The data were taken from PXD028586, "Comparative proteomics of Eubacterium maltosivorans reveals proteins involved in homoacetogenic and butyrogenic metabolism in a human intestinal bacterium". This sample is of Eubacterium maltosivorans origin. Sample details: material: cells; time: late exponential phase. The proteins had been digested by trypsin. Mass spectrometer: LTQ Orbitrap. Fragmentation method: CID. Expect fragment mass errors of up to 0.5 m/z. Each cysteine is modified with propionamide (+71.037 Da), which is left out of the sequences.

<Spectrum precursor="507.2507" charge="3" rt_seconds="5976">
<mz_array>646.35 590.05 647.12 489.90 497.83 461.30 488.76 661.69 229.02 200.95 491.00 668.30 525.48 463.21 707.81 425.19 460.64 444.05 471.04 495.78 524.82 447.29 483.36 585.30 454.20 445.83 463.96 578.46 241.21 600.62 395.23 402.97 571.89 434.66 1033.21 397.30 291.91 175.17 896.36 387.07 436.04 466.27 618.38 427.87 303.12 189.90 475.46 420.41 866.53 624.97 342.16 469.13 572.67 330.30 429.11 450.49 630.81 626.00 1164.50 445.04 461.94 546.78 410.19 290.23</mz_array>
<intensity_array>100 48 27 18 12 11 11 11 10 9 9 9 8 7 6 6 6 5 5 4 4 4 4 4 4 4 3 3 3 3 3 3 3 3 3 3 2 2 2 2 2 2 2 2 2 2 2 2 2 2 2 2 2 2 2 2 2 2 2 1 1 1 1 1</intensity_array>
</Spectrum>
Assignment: DLLEEMERNSGVK - 99%
Mods: none
Monoisotopic mass: 1518.7348 Da
Intensity explained: 44%
Cleavages seen: 6 of 12
From protein: Glycerol kinase (glpK, A0A4P9CCW8)
Location: 387-399
Species: Eubacterium maltosivorans
Assigned peaks:
- 200.95: a2
- 229.02: b2
- 303.12: y3
- 395.23: y7++
- 460.64: y8++
- 525.48: y9++
- 590.05: y10++
- 646.35: y11++